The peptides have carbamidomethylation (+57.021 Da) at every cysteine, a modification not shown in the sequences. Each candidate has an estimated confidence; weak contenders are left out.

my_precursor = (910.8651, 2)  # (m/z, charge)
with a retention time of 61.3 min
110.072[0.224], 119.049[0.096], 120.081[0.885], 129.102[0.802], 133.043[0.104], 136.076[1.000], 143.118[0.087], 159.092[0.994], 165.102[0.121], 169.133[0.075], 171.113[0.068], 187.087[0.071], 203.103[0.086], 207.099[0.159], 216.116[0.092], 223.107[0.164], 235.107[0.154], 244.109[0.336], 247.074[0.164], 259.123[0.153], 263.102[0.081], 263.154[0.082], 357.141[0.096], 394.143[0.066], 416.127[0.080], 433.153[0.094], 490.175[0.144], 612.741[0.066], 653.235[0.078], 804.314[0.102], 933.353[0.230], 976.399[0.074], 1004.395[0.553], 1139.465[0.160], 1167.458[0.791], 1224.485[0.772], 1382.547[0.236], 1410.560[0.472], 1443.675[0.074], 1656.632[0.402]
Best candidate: RMEEEEEAYGWMDF-[-0.9840] (99%)
Calculated mass: 1819.7182 Da; Error: -1.4 ppm; Bond coverage: 7 of 13; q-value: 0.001; From protein: Gastrin (Gast, P48757); Position in protein: 79-92; Taxon: Mus musculus; Order taken from the database: R1-E6, M12-D13
Assigned peaks:
110.072[0.224] ?, 119.049[0.096] ?, 120.081[0.885] imm(F), 129.102[0.802] ?, 133.043[0.104] ?, 136.076[1.000] imm(Y), 143.118[0.087] ?, 159.092[0.994] imm(W), 165.102[0.121] y_1, 169.133[0.075] ?, 171.113[0.068] ?, 187.087[0.071] ?, 203.103[0.086] ?, 207.099[0.159] ?, 216.116[0.092] ?, 223.107[0.164] ?, 235.107[0.154] int AY, 244.109[0.336] int GW, 247.074[0.164] int MD, 259.123[0.153] ?, 263.102[0.081] ?, 263.154[0.082] ?, 357.141[0.096] ?, 394.143[0.066] ?, 416.127[0.080] ?, 433.153[0.094] int WMD, 490.175[0.144] int GWMD, 612.741[0.066] b_10^2+, 653.235[0.078] ?, 804.314[0.102] b_6, 933.353[0.230] b_7, 976.399[0.074] a_8, 1004.395[0.553] b_8, 1139.465[0.160] a_9, 1167.458[0.791] b_9, 1224.485[0.772] b_10, 1382.547[0.236] ?, 1410.560[0.472] b_11, 1443.675[0.074] ?, 1656.632[0.402] b_13

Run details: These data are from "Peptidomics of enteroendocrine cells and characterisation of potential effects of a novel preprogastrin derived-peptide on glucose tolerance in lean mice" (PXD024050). Species sampled: Mus musculus. Take into account that no protease digestion was applied to these peptides. Spectra from Q Exactive.